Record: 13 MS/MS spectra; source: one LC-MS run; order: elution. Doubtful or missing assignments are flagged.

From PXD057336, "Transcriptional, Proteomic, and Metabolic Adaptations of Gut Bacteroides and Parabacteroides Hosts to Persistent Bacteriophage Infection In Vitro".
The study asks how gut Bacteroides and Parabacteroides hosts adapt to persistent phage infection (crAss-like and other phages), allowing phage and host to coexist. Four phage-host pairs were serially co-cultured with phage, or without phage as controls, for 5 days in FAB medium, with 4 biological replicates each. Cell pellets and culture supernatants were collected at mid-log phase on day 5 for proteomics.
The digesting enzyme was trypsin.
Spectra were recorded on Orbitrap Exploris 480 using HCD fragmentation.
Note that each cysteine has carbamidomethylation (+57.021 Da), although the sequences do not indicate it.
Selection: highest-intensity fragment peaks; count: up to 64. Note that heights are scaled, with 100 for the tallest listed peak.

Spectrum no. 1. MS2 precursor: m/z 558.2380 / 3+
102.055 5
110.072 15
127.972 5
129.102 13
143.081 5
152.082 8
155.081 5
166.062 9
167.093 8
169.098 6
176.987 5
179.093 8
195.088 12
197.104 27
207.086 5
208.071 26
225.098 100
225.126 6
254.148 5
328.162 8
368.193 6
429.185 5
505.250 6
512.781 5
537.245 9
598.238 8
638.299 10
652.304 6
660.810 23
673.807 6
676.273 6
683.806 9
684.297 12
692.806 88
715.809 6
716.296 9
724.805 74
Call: SHPGVNHDM[Oxidation]TCM[Oxidation]VR, about even, 60%
Peak labels: 225.098 is b2, 692.806 is y12-CH4SO^2, 724.805 is y12^2, 197.104 is a2, 110.072 is immonium H, 716.296 is y12-NH3^2, 598.238 is y9^2, 368.193 is internal-PGVN, 715.809 is y12-H2O^2, 505.250 is internal-PGVNH, 676.273 is y11^2, 207.086 is b2-H2O, 254.148 is internal-PGV, 155.081 is internal-PG

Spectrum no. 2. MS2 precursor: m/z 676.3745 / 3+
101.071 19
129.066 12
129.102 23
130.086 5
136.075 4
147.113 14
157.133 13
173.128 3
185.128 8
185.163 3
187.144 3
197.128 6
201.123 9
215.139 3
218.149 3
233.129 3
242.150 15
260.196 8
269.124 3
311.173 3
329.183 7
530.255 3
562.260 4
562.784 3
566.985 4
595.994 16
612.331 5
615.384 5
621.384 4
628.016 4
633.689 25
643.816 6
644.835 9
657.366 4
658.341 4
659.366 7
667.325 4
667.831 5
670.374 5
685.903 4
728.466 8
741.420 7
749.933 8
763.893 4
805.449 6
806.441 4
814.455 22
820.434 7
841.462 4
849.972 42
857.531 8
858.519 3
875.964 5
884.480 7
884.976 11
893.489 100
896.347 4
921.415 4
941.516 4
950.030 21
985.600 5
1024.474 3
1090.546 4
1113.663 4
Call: GALSAEQEKQKELNLQIK, almost certain, 99%
Mass error: -2.1 ppm | Matched intensity: 78% | Backbone bonds with an ion: 16 of 17 | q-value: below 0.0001
Peak labels: 893.489 is y15^2, 849.972 is y14^2, 633.689 is y16^3, 129.102 is y1-H2O, 814.455 is y13^2, 950.030 is y16^2, 101.071 is a2, 595.994 is y15^3, 242.150 is b3, 147.113 is y1, 157.133 is internal-AL-CO, 129.066 is b2, 884.976 is y15-NH3^2, 201.123 is internal-LS, 185.128 is internal-AL, 749.933 is y12^2, 260.196 is y2, 728.466 is y6, 741.420 is y12-NH3^2, 820.434 is b15^2, 329.183 is b4, 805.449 is y13-H2O^2, 670.374 is p-H2O^3, 985.600 is y8, 130.086 is y1-NH3, 615.384 is y5, 621.384 is y10^2, 763.893 is b14^2, 1113.663 is y9, 657.366 is y17^3, 685.903 is y11^2, 841.462 is y14-NH3^2, 941.516 is y16-NH3^2, 173.128 is internal-LS-CO, 311.173 is b4-H2O

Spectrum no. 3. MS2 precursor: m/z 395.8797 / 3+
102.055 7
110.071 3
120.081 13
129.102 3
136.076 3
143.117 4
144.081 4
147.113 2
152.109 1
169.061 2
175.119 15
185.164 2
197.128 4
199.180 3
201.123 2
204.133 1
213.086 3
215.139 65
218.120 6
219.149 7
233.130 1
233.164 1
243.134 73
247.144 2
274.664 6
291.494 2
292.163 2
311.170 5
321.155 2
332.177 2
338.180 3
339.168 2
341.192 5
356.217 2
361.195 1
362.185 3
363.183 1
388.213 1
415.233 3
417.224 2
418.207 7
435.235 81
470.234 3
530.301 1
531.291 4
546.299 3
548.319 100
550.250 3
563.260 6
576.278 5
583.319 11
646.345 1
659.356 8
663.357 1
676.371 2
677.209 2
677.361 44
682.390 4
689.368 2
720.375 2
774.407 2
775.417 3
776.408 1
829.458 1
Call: EGGLFVLEHGK, highly likely, 90%
Mass error: -1.4 ppm | Matched intensity: 11% | Backbone bonds with an ion: 7 of 10 | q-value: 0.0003
Peak labels: 120.081 is immonium F, 583.319 is y5, 102.055 is a1, 341.192 is y3, 682.390 is y6, 110.071 is immonium H, 470.234 is y4, 415.233 is y7^2, 129.102 is y1-H2O, 292.163 is y5^2, 169.061 is b2-H2O, 339.168 is b4-H2O, 147.113 is y1, 204.133 is y2, 829.458 is y7

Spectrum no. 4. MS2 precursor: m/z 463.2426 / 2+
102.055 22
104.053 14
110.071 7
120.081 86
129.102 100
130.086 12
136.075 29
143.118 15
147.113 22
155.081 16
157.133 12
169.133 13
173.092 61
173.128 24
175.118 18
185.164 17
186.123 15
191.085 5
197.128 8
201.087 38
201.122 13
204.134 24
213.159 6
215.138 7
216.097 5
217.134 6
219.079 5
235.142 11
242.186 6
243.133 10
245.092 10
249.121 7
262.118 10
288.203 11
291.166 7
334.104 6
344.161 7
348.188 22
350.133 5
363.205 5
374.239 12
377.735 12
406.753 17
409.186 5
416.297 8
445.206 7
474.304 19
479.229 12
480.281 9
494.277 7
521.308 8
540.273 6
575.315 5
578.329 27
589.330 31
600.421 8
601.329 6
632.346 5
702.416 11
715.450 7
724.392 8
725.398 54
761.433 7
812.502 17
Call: AEFGFGIGK, almost certain, 99%
Mass error: +0.1 ppm | Matched intensity: 49% | Backbone bonds with an ion: 6 of 8 | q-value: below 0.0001
Peak labels: 129.102 is y1-H2O, 120.081 is immonium F, 173.092 is a2, 725.398 is y7, 201.087 is b2, 578.329 is y6, 204.134 is y2, 147.113 is y1, 102.055 is immonium E, 186.123 is y2-H2O, 374.239 is y4, 130.086 is y1-NH3, 262.118 is internal-GFG, 521.308 is y5, 409.186 is internal-FGFG, 363.205 is y7^2

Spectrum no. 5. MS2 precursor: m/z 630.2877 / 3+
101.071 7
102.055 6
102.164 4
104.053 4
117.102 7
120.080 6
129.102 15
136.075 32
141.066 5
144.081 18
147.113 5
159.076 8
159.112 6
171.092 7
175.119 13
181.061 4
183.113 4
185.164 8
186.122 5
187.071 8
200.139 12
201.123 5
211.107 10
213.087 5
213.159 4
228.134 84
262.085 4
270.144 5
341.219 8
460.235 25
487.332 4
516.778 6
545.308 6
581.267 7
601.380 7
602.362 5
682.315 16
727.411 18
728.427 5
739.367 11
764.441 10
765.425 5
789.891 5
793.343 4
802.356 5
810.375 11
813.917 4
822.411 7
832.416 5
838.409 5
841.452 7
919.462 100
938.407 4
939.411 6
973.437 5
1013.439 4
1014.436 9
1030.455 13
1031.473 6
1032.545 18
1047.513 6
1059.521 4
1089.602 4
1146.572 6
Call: GEGSLMGNIGYQTNYER, highly likely, 90%
Mass error: -0.5 ppm | Matched intensity: 21% | Backbone bonds with an ion: 7 of 16 | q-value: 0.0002
Peak labels: 136.075 is immonium Y, 682.315 is y5, 1030.455 is y8, 175.119 is y1, 810.375 is y6, 187.071 is b2, 159.076 is a2, 101.071 is immonium Q, 581.267 is y4, 102.055 is immonium E, 973.437 is y7, 1013.439 is y8-NH3, 793.343 is y6-NH3, 104.053 is immonium M
Probable second peptide in the scan: VQIPGYQDALR, charge 2, m/z 630.34; its peaks: 228.134 is b2, 341.219 is b3, 822.411 is y7, 919.462 is y8, 1032.545 is y9

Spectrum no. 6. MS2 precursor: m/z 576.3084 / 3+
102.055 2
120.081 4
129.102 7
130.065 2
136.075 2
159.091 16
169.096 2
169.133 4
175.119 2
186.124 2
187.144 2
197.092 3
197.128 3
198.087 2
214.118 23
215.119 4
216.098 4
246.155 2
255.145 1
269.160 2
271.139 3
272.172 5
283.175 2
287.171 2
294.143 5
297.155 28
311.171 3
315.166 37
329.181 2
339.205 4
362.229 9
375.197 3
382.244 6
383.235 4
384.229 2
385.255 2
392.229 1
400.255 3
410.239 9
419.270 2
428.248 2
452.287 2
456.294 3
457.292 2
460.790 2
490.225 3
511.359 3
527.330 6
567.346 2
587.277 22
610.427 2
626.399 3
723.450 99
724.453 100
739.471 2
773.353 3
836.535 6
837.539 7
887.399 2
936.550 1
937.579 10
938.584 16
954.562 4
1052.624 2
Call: KIIGVVETNWPDEAR, about even, 45%; or KIVGIVETNWPDEAR, about even, 45%
The fragments do not clearly separate these candidates.
Peak labels for the leading candidate: 587.277 is y5, 159.091 is immonium W, 294.143 is y5^2, 954.562 is b9, 169.133 is b3-H2O^2, 490.225 is y4, 773.353 is y6, 511.359 is b5, 375.197 is y3, 246.155 is y2, 175.119 is y1, 610.427 is b6, 739.471 is b7, 887.399 is y7, 102.055 is immonium E, 936.550 is b9-H2O
Probable second peptide in the scan: VNTLPVAAIPR, charge 2, m/z 575.85; its peaks: 214.118 is b2, 272.172 is y2, 315.166 is b3, 385.255 is y3, 428.248 is b4, 456.294 is y4, 527.330 is y5, 626.399 is y6, 723.450 is y7, 836.535 is y8, 937.579 is y9

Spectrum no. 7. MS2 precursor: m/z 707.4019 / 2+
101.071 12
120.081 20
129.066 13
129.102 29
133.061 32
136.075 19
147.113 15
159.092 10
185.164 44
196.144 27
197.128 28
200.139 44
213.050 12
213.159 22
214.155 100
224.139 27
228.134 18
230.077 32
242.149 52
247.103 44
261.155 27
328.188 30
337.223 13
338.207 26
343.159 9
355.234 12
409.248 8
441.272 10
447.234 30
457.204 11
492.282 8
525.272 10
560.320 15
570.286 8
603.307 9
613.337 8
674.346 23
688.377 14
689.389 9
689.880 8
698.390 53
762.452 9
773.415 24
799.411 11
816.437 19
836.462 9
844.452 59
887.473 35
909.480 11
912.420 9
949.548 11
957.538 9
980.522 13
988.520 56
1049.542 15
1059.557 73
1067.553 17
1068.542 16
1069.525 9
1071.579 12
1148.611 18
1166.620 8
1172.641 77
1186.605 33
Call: QIIATAQQLWNK, highly likely, 90%
Mass error: +8.2 ppm | Matched intensity: 49% | Backbone bonds with an ion: 10 of 11 | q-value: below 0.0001
Peak labels: 214.155 is a2, 1172.641 is y10, 1059.557 is y9, 988.520 is y8, 698.390 is p-H2O^2, 242.149 is b2, 887.473 is y7, 447.234 is y3, 129.102 is y1-H2O, 261.155 is y2, 224.139 is b2-H2O, 338.207 is b3-NH3, 816.437 is y6, 147.113 is y1, 560.320 is y4, 688.377 is y5, 337.223 is b3-H2O, 355.234 is b3, 101.071 is a1, 799.411 is y6-NH3, 949.548 is b9-H2O, 159.092 is immonium W, 836.462 is b8-H2O, 409.248 is b4-NH3
Probable second peptide in the scan: VLDLIAHM[Oxidation]ASVNN, charge 2, m/z 706.86; its peaks: 133.061 is y1, 213.159 is b2, 247.103 is y2, 328.188 is b3, 441.272 is b4, 762.452 is b7, 909.480 is b8, 980.522 is b9, 1067.553 is b10, 1166.620 is b11

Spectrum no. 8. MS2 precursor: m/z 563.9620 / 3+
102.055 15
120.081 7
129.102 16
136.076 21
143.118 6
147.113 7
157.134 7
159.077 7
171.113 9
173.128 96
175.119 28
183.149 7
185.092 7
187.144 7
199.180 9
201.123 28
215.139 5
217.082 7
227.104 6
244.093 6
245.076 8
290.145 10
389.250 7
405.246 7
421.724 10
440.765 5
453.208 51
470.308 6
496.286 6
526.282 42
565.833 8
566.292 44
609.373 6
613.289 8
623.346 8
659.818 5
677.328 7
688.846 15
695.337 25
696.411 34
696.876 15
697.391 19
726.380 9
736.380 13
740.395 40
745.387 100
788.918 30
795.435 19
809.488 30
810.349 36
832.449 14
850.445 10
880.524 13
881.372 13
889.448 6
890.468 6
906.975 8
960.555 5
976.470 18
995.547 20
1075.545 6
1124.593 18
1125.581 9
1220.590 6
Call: SLIRPELADELYDR, almost certain, 99%
Mass error: -5.4 ppm | Matched intensity: 56% | Backbone bonds with an ion: 10 of 13 | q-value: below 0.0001
Peak labels: 745.387 is y12^2, 173.128 is a2, 453.208 is y3, 566.292 is y4, 809.488 is b7, 175.119 is y1, 201.123 is b2, 695.337 is y5, 136.076 is immonium Y, 995.547 is b9, 1124.593 is b10, 976.470 is y8-H2O, 688.846 is y11^2, 102.055 is immonium E, 880.524 is b8, 736.380 is y12-H2O^2, 290.145 is y2, 245.076 is internal-DE, 217.082 is internal-DE-CO, 405.246 is b7^2, 677.328 is y5-H2O, 496.286 is internal-IRPE, 470.308 is b4, 227.104 is internal-PE, 440.765 is b8^2

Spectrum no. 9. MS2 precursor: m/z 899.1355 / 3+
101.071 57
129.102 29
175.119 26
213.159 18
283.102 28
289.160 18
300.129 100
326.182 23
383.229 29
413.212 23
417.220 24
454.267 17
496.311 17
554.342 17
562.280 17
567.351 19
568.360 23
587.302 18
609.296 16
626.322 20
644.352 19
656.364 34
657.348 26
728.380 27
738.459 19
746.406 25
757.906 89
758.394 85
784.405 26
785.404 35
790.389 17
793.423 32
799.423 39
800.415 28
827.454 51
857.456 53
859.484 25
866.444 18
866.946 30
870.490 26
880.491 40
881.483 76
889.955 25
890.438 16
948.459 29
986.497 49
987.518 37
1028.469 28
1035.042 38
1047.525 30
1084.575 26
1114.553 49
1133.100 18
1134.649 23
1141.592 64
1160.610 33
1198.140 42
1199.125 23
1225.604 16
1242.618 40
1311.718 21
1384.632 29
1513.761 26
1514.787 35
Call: NGQINVDAQKISALQQEVNNLQNR via the M+1 peak, highly likely, 90%
Matched intensity: 41% | Backbone bonds with an ion: 14 of 23
Peak labels: 300.129 is b3, 758.394 is y6, 1141.592 is y20^2, 101.071 is immonium Q, 857.456 is y7, 986.497 is y8, 1114.553 is y9, 1198.140 is y21^2, 1242.618 is y10, 1035.042 is y18^2, 283.102 is b3-NH3, 175.119 is y1, 1513.761 is y13, 1084.575 is y19^2, 417.220 is y3, 413.212 is b4, 626.322 is b6, 644.352 is y5, 1133.100 is y20-NH3^2, 289.160 is y2, 609.296 is b6-NH3, 1225.604 is y10-NH3
Probable second peptide in the scan: NREVVADEDLENPNLQIALSEAQK, charge 3, m/z 899.12; its peaks: 562.280 is y5, 746.406 is y7, 859.484 is y8, 1311.718 is y12, 1384.632 is b12

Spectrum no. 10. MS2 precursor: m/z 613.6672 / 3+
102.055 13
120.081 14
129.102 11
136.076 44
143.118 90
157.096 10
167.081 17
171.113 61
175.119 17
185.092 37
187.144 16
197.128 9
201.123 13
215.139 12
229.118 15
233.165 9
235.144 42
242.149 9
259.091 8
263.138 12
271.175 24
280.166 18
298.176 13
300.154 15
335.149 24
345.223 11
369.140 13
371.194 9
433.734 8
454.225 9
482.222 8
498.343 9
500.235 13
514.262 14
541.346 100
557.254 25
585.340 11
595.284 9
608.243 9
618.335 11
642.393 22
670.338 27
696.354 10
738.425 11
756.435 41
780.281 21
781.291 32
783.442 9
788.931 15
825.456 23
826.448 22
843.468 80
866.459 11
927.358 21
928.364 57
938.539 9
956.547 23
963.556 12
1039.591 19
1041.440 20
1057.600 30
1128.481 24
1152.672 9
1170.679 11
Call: YVDLIVNDGVKDTFLK, about even, 60%
Peak labels: 136.076 is immonium Y, 235.144 is a2, 788.931 is y14^2, 120.081 is immonium F, 263.138 is b2, 618.335 is y11^2, 129.102 is y1-H2O
Probable second peptide in the scan: AVEEGAIITLSNTPVAVR, charge 3, m/z 614.01; its peaks: 171.113 is b2, 175.119 is y1, 300.154 is b3, 345.223 is y3, 541.346 is y5, 557.254 is b6, 642.393 is y6, 670.338 is b7, 756.435 is y7, 843.468 is y8, 956.547 is y9, 1057.600 is y10, 1170.679 is y11

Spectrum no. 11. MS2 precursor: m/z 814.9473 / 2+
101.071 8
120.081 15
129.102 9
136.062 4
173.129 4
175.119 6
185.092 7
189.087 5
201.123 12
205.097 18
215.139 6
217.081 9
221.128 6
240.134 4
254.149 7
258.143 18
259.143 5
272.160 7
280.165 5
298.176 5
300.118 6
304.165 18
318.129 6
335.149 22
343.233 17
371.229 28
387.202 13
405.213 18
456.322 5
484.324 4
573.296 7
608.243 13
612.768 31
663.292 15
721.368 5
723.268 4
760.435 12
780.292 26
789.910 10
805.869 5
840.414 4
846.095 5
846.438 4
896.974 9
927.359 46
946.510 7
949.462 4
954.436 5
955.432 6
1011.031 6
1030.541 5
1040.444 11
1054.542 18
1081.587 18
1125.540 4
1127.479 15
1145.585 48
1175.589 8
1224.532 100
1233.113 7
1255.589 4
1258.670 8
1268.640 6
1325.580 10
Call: ITGVIPVDLAVEQM[Oxidation]K, highly likely, 90%
Mass error: -3.3 ppm | Matched intensity: 21% | Backbone bonds with an ion: 5 of 14 | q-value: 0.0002
Peak labels: 1145.585 is y10, 371.229 is b4, 1081.587 is y10-CH4SO, 343.233 is a4, 129.102 is y1-H2O, 101.071 is immonium Q, 1258.670 is y11, 254.149 is b3-H2O, 573.296 is y10^2, 272.160 is b3, 215.139 is b2, 949.462 is y8
Probable second peptide in the scan: FGVTPSIFGDASDCR, charge 2, m/z 814.87; its peaks: 175.119 is y1, 205.097 is b2, 304.165 is b3, 335.149 is y2, 405.213 is b4, 608.243 is y5, 723.268 is y6, 780.292 is y7, 927.359 is y8, 1040.444 is y9, 1127.479 is y10, 1224.532 is y11, 1325.580 is y12

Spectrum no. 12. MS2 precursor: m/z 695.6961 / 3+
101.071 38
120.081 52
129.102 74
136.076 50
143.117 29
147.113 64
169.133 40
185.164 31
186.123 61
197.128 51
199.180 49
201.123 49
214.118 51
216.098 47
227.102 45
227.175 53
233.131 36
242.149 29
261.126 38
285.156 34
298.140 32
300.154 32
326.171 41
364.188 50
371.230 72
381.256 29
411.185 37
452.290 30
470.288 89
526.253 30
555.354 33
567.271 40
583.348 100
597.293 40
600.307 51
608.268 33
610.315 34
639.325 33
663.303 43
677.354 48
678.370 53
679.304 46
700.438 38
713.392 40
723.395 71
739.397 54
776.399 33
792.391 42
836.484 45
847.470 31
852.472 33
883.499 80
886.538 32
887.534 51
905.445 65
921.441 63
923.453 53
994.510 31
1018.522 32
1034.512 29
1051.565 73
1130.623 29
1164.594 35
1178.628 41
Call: RPMPQLISQIELAAM[Oxidation]QDK, almost certain, 99%
Mass error: -4.5 ppm | Matched intensity: 21% | Backbone bonds with an ion: 9 of 17
Peak labels: 129.102 is y1-H2O, 1051.565 is b9, 723.395 is b6, 147.113 is y1, 921.441 is y8, 679.304 is y6, 836.484 is b7, 792.391 is y7, 101.071 is immonium Q, 610.315 is b5, 608.268 is y5, 1034.512 is y9

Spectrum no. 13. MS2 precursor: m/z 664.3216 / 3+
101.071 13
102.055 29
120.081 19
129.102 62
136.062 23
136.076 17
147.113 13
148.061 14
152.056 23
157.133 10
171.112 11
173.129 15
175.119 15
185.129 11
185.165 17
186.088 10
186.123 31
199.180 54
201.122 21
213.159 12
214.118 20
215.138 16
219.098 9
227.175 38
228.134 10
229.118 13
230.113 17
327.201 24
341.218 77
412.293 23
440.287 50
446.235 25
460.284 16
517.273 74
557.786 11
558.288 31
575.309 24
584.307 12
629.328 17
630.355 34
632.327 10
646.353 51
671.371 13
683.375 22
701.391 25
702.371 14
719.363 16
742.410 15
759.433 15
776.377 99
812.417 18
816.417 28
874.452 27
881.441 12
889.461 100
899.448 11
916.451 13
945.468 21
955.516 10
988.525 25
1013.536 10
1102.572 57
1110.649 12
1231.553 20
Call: TPVSQAVESM[Oxidation]EDAIAAAER, highly likely, 90%
Mass error: +5.8 ppm | Matched intensity: 22% | Backbone bonds with an ion: 11 of 18 | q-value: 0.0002
Peak labels: 517.273 is y5, 630.355 is y6, 102.055 is immonium E, 816.417 is y8, 446.235 is y4, 701.391 is y7, 683.375 is b7, 945.468 is y9, 812.417 is b8, 175.119 is y1, 101.071 is immonium Q, 881.441 is b9-H2O, 584.307 is b6, 171.112 is a2, 899.448 is b9
Probable second peptide in the scan: IINVLGSDGKLAE, charge 2, m/z 664.88; its peaks: 148.061 is y1, 219.098 is y2, 227.175 is b2, 341.218 is b3, 440.287 is b4, 632.327 is y6, 719.363 is y7, 776.377 is y8, 889.461 is y9, 1102.572 is y11, 1110.649 is b11